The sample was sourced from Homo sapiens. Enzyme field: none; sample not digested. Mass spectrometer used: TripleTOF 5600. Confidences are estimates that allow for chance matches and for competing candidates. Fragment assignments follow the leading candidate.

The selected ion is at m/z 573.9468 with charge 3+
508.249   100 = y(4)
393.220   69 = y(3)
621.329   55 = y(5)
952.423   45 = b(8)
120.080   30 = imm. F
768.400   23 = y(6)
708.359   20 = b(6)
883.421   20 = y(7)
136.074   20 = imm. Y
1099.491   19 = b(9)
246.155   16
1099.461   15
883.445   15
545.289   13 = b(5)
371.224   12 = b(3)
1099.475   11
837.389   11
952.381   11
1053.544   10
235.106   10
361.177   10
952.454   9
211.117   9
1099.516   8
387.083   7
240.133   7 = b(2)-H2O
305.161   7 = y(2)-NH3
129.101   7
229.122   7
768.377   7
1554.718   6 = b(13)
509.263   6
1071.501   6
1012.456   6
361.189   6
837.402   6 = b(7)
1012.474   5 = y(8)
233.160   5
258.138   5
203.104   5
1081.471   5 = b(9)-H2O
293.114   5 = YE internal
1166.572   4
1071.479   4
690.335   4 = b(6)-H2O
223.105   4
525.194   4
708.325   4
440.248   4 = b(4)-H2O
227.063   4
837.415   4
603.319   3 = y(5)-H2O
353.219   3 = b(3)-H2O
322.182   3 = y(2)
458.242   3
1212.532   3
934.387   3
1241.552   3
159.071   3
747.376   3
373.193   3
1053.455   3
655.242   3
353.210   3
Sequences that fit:
  KELSSYEDFLDARF (99%)
Modified residues: none
Theoretical neutral mass: 1718.8152 Da
Precursor mass error: +2.0 ppm
Matched intensity: 65%
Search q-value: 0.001
Species: Homo sapiens
Precursor neutral mass: 1718.819 Da